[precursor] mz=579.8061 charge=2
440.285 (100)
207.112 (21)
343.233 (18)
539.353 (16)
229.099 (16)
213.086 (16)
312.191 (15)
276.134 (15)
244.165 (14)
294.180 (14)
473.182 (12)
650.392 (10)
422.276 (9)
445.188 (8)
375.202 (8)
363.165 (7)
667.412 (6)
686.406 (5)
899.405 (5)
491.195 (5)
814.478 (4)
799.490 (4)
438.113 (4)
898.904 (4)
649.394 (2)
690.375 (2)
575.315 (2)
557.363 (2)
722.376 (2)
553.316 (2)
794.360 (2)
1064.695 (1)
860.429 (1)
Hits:
1) (pyro)-QTM(ox)LETIVPK | 99%
Modified residues: cyclisation to pyroglutamate on the N-terminus and oxidation on M3
Molecular formula: C51H87N11O17S
Share of listed intensity explained: 21%
Bonds covered: 6 of 9
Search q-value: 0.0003
Neutral mass: 1157.598 Da
Fragment assignments: 244.165 (y2+), 343.233 (y3+), 557.363 (y5+), 686.406 (y6+), 799.490 (y7+), 213.086 (b2+), 539.353 (y5-H2O+)

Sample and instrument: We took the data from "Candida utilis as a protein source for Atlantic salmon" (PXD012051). Organism of origin: Salmo salar. Cleaved with trypsin. Spectrometer: Q Exactive.